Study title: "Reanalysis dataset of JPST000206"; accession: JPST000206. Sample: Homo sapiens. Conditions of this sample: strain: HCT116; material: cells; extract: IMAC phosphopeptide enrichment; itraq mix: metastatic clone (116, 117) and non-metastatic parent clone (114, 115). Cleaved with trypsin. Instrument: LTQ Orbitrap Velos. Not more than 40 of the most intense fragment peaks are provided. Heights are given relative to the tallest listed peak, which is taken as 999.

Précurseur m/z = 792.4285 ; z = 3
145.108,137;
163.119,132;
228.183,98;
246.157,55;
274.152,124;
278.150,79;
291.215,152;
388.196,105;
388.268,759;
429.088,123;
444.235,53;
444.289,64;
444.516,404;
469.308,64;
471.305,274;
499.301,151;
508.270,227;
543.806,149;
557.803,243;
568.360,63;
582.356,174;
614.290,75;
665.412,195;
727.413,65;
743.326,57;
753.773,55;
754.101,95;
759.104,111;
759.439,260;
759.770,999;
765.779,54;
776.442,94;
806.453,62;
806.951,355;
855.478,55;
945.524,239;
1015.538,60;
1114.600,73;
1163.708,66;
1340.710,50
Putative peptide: [+144.1021]-ENPEEK[+144.1021]VPEK[+144.1021]PPT[+79.9663]PK[+144.1021]
Estimated confidence: 0.99
Chemical formula: C92[13C]12H172N23[15N]4O33P; Theoretical neutral mass: 2374.2632 Da; Intensity explained: 71%; Bond coverage: 9 of 14; Organism: Homo sapiens
Peak identities:
759.77: parent-H3PO4+++
388.27: y2
806.95: b10++
471.31: y3-H3PO4
557.80: b7++
945.52: b13-H3PO4++
508.27: b6++
665.41: y5-H3PO4
582.36: y8-H3PO4++
291.22: y1
499.30: internal PEK[+144.1021]
145.11: whole tag
274.15: b1
388.20: b2
614.29: b4
1114.60: b7
1163.71: y8-H3PO4
727.41: internal PEEK[+144.1021]V
469.31: y6-H3PO4++
568.36: y4-H3PO4
1015.54: b6
246.16: a1
855.48: b11++